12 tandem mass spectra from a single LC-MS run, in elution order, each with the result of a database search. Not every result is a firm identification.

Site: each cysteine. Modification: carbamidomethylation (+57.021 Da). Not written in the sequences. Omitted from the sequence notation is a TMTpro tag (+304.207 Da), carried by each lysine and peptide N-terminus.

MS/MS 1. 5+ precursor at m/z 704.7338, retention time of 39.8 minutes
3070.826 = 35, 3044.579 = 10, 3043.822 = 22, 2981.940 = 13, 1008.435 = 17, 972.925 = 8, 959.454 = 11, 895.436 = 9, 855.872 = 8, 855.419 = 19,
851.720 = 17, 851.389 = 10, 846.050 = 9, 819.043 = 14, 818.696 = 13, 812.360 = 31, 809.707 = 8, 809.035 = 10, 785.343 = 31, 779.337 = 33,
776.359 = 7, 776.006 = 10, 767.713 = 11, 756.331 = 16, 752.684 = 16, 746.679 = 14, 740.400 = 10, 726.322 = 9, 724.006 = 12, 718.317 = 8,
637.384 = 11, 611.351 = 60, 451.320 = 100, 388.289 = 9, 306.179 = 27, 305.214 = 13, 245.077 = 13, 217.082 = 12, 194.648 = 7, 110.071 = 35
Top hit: NHRESNS(ph)NQCVYAAHNSVVIDECK, about even, 55%; alternatively NHRES(ph)NSNQCVYAAHNSVVIDECK, about even, 45%
These differ only in where the modification sits.
Neutral mass: 3518.633 Da
Identified fragments under the best match:
* 451.32 = y1
* 611.35 = y2
* 110.07 = Imm-H
* 785.34 = b17(3+)
* 306.18 = y2(2+)
* 855.42 = y4
* 851.72 = b19(3+) iso1
* 1008.44 = b14(2+)
* 756.33 = b16(3+)
* 245.08 = internal DE
* 305.21 = cleaved tag
* 217.08 = internal ES
* 959.45 = b14-H3PO4(2+)
* 740.40 = y3
* 851.39 = b19(3+)
* 726.32 = b9(2+)
* 855.87 = b11(2+)
* 718.32 = b15(3+)
* 972.93 = b13(2+)

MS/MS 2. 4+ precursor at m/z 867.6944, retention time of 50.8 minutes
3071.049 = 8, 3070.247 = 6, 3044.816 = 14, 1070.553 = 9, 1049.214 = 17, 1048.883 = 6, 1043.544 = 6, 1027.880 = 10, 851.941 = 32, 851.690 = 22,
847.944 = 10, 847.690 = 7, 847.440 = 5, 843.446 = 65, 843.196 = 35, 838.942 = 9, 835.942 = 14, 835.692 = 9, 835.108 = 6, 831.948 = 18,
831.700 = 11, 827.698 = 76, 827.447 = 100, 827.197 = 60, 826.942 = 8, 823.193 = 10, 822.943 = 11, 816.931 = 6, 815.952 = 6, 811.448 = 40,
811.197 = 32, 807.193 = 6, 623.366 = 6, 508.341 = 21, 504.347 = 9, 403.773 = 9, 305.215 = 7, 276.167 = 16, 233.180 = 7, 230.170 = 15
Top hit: GM(ox)IIEHEGDRPAS(ph)KTEIEM(ox)DGK, about even, 40%; alternatively GM(ox)IIEHEGDRPASKT(ph)EIEM(ox)DGK, less likely, 20%
These differ only in where the modification sits.
Neutral mass: 3466.748 Da
Identified fragments under the best match:
* 843.45 = p-H3PO4(4+) iso1
* 843.20 = p-H3PO4(4+)
* 851.94 = p-CH4SO(4+) iso1
* 851.69 = p-CH4SO(4+)
* 508.34 = y2
* 305.22 = cleaved tag
* 623.37 = y3

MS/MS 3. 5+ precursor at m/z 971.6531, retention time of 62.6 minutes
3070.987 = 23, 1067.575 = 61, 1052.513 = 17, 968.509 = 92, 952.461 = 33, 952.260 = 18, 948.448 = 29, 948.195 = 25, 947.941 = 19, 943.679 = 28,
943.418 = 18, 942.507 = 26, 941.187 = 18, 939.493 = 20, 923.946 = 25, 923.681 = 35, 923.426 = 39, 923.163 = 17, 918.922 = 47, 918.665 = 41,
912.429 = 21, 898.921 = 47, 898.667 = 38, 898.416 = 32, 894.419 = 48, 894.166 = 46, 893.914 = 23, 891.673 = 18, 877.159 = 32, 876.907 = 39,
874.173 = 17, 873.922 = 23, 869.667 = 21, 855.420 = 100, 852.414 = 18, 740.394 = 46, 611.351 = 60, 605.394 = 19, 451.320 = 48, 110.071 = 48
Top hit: none found
Neutral mass: 4853.229 Da

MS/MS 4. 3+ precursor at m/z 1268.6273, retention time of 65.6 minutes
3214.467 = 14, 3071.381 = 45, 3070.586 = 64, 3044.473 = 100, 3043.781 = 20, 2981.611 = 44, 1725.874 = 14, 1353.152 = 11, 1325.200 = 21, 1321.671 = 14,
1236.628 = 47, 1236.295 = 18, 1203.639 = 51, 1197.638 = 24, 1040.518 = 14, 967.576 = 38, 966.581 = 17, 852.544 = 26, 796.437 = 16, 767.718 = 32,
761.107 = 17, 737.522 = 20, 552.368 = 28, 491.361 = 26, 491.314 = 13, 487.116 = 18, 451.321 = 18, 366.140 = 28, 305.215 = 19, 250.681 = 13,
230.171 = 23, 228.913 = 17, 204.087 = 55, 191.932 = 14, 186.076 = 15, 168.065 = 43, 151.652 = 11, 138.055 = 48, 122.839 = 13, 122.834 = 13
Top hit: KNDGVKESSES(ph)TNTT(ph)IEDEDTK, less likely, 10%; alternatively KNDGVKESS(ph)ESTNTT(ph)IEDEDTK, less likely, 10%; alternatively KNDGVKES(ph)SESTNTT(ph)IEDEDTK, less likely, 10%; alternatively KNDGVKES(ph)S(ph)ESTNTTIEDEDTK, less likely, 5%
These differ only in where the modification sits.
Neutral mass: 3802.860 Da
Identified fragments under the best match:
* 1236.63 = y8-H3PO4
* 552.37 = y2
* 737.52 = b1
* 305.22 = cleaved tag
* 451.32 = y1
* 966.58 = b3
* 796.44 = y4
* 1040.52 = y6

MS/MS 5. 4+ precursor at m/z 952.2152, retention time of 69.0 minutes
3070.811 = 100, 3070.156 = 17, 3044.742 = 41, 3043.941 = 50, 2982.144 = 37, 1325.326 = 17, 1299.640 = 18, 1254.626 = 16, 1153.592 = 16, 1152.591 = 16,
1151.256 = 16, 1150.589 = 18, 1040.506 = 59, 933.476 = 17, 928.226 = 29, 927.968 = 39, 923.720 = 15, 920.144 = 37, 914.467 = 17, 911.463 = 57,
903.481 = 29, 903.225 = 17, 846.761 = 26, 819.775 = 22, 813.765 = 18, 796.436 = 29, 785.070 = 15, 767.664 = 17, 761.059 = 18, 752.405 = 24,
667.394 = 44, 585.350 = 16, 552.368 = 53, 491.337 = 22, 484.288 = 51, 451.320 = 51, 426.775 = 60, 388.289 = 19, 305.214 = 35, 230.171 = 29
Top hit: KSSS(ph)S(ph)VQLMESSESTNTTIEDEDTK, less likely, 10%; alternatively KSS(ph)SS(ph)VQLMESSESTNTTIEDEDTK, less likely, 10%; alternatively KS(ph)SSS(ph)VQLMESSESTNTTIEDEDTK, less likely, 5%; alternatively KSS(ph)S(ph)SVQLMESSESTNTTIEDEDTK, less likely, 5%
These differ only in where the modification sits.
Neutral mass: 3804.832 Da
Identified fragments under the best match:
* 1040.51 = y6
* 911.46 = y5
* 552.37 = y2
* 451.32 = y1
* 667.39 = y3
* 305.21 = cleaved tag
* 796.44 = y4
* 1153.59 = y7
* 1254.63 = y8

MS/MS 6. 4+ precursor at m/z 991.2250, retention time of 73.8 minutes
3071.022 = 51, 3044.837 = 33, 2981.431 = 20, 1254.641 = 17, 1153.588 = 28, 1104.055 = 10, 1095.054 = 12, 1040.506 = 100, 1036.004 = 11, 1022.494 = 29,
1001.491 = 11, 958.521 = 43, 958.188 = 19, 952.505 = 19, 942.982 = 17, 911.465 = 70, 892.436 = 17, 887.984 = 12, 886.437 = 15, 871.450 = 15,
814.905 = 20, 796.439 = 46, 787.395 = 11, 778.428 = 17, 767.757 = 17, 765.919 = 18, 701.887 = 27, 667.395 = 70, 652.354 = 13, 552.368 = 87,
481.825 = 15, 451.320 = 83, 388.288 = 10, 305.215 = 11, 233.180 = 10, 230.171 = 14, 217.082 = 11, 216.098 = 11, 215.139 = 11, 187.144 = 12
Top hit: RKS(ph)SSS(ph)VQLMESSESTNTTIEDEDTK, about even, 40%; alternatively RKS(ph)SS(ph)SVQLMESSESTNTTIEDEDTK, less likely, 30%; alternatively RKS(ph)S(ph)SSVQLMESSESTNTTIEDEDTK, less likely, 20%
These differ only in where the modification sits.
Neutral mass: 3960.871 Da
Identified fragments under the best match:
* 1040.51 = y6
* 552.37 = y2
* 451.32 = y1
* 667.40 = y3
* 911.47 = y5
* 796.44 = y4
* 1022.49 = y6-H2O
* 1153.59 = y7
* 701.89 = b7-H3PO4(2+)
* 814.91 = b8(2+)
* 952.51 = b11-H3PO4(2+)
* 765.92 = b8-H3PO4(2+)
* 778.43 = y4-H2O
* 1254.64 = y8
* 871.45 = b9(2+)
* 481.83 = b3-H3PO4(2+)
* 652.35 = b6-H3PO4(2+)
* 187.14 = internal TI-CO
* 887.98 = b10-H3PO4(2+)
* 216.10 = internal TN
* 305.22 = cleaved tag
* 1036.00 = b12-H2O(2+)
* 215.14 = internal TI
* 217.08 = internal ES
* 1001.49 = b11(2+)
* 1104.06 = b14-H3PO4(2+)

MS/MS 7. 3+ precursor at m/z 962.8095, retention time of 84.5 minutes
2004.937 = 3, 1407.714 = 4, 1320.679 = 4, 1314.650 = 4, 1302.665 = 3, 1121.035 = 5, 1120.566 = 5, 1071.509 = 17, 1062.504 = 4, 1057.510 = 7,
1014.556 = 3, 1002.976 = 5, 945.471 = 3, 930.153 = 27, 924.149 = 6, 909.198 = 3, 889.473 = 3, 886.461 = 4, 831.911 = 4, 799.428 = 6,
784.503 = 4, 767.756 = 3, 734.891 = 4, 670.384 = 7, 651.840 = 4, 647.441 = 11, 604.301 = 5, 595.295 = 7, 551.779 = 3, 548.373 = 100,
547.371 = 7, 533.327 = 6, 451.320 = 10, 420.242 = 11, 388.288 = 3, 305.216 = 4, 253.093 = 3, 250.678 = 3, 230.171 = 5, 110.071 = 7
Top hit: DLHESSFSLSGS(ph)QIDDHVPK, highly likely, 85%; alternatively DLHESSFSLS(ph)GSQIDDHVPK, less likely, 10%
These differ only in where the modification sits.
Neutral mass: 2885.407 Da
Identified fragments under the best match:
* 548.37 = y2
* 930.15 = p-H3PO4(3+)
* 1071.51 = b17-H3PO4(2+)
* 420.24 = b1
* 647.44 = y3
* 451.32 = y1
* 595.30 = b8-H2O(2+)
* 110.07 = Imm-H
* 670.38 = b3
* 799.43 = b4
* 533.33 = b2
* 604.30 = b8(2+)
* 1002.98 = b16-H3PO4(2+)
* 1120.57 = b7
* 1121.04 = b18-H3PO4(2+)
* 886.46 = b5
* 734.89 = y11-H3PO4(2+)
* 305.22 = cleaved tag
* 784.50 = y4
* 1320.68 = b9
* 651.84 = b9-H2O(2+)
* 831.91 = y12-NH3(2+)
* 1407.71 = b10
* 1014.56 = y6
* 253.09 = internal DH
* 551.78 = b7-H2O(2+)
* 2004.94 = b16-H3PO4
* 1302.67 = b9-H2O
* 945.47 = b15-H3PO4(2+)

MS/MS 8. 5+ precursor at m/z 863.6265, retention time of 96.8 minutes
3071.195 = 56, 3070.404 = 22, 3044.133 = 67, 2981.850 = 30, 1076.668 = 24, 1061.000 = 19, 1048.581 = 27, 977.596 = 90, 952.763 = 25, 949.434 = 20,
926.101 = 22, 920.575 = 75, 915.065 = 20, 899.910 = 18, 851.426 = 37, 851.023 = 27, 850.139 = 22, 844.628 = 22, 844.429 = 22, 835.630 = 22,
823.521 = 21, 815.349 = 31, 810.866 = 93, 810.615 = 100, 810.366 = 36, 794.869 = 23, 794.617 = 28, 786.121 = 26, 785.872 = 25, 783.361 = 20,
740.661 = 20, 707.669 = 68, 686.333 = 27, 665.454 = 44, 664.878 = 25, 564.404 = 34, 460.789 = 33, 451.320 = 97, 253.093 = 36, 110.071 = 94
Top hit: RAEETGM(ox)SSEDDGLPRS(ph)PPEMSLLHDVGPGTTIK, highly likely, 85%
Neutral mass: 4313.096 Da
Identified fragments:
* 451.32 = y1
* 110.07 = Imm-H
* 977.60 = y7
* 920.58 = y6
* 665.45 = y3
* 564.40 = y2
* 460.79 = y6(2+)
* 1048.58 = y17(2+)
* 664.88 = y10(2+)
* 1076.67 = y8
* 823.52 = y5
* 1061.00 = b17-H3PO4(2+)
* 899.91 = b14(2+)

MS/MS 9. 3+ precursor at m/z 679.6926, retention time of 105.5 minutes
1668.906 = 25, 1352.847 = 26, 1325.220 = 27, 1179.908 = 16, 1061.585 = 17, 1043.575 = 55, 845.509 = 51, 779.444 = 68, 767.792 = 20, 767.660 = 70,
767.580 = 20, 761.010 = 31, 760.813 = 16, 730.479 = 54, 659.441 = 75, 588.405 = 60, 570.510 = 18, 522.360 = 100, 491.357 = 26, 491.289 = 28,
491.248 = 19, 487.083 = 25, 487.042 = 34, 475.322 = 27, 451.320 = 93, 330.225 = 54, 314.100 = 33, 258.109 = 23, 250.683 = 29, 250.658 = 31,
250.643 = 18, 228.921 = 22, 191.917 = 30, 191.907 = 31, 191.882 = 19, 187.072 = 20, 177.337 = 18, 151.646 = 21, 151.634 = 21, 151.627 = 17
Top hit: GILAADESVGS(ph)MAK, almost certain, 99%
Neutral mass: 2036.056 Da
Identified fragments:
* 522.36 = y2
* 451.32 = y1
* 659.44 = b4
* 779.44 = y5-H3PO4
* 588.41 = b3
* 1043.58 = b8-H2O
* 730.48 = b5
* 845.51 = b6
* 475.32 = b2
* 258.11 = internal AAD
* 187.07 = internal AD
* 1061.59 = b8

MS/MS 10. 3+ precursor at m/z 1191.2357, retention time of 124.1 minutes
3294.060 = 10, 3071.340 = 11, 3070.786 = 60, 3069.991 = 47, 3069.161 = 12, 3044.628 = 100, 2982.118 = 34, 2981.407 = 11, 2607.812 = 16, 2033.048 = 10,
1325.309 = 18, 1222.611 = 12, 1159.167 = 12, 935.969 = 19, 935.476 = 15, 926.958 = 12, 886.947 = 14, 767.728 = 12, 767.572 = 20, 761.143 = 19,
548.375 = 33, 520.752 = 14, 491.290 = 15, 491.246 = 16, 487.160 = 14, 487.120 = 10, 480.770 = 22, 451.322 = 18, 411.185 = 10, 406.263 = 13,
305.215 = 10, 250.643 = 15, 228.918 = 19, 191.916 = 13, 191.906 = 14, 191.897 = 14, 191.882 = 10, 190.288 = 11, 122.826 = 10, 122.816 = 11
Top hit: TPQSLEMMAIES(ph)PPPSEPAAAECQSPK, about even, 55%
Neutral mass: 3570.685 Da
Identified fragments:
* 548.38 = y2
* 451.32 = y1
* 935.48 = y15(2+)
* 886.95 = y14(2+)
* 406.26 = b1
* 926.96 = y15-NH3(2+)
* 1222.61 = b8
* 305.22 = cleaved tag

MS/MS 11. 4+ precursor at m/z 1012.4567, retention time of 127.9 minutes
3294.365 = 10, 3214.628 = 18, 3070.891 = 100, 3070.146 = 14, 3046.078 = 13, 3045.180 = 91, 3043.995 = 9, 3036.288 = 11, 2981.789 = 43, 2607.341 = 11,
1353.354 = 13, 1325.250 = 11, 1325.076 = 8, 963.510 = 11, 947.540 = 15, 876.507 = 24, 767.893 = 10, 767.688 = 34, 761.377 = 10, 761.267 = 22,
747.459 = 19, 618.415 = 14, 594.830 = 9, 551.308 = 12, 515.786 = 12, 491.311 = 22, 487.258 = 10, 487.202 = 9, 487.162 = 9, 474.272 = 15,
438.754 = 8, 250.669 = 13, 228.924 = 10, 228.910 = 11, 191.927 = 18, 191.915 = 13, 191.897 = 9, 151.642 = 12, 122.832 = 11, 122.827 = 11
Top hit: LTVEEAT(ph)ASVSEGGGLQGISM(ox)KDSDEEDEEDD, about even, 55%
Neutral mass: 4045.798 Da
Identified fragments:
* 876.51 = b5
* 747.46 = b4
* 947.54 = b6
* 618.42 = b3

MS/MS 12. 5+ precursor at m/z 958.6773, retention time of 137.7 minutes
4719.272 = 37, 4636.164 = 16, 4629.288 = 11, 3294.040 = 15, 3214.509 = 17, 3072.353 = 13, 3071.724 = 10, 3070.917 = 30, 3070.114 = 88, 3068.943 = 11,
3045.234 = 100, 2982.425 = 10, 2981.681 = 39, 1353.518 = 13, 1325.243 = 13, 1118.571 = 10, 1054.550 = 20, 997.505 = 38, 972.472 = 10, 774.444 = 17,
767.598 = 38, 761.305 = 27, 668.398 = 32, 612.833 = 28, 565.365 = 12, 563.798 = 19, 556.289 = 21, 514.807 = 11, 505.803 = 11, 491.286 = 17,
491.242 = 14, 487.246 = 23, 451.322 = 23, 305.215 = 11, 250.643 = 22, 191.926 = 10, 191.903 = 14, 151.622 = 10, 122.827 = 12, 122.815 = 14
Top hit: IEDSQPHIPLIDDTDLEEDAALKQNSS(ph)PPSS(ph)LNK, less likely, 30%; alternatively IEDSQPHIPLIDDTDLEEDAALKQNSS(ph)PPS(ph)SLNK, less likely, 20%
These differ only in where the modification sits.
Neutral mass: 4788.350 Da
Identified fragments under the best match:
* 997.51 = b15(2+)
* 612.83 = b8(2+)
* 451.32 = y1
* 556.29 = b7(2+)
* 563.80 = y7(2+)
* 774.44 = b11(2+)
* 565.37 = y2
* 514.81 = y7-H3PO4(2+)
* 305.22 = cleaved tag
* 1118.57 = b17(2+)

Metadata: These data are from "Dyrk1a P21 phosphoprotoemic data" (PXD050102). The sample comes from Mus musculus. Whole brains snap-frozen, trypsin-digested, fractionated by solid-phase extraction; phosphopeptides enriched by site-specific antibody immunoaffinity (protein A beads); LC-MS/MS on Orbitrap Fusion. Conditions of this sample: material: whole brain; time: postnatal day 21; extract: phosphopeptide immunoaffinity enrichment. The protease here was trypsin. Tandem mass spectra were obtained on Orbitrap Fusion by means of HCD fragmentation.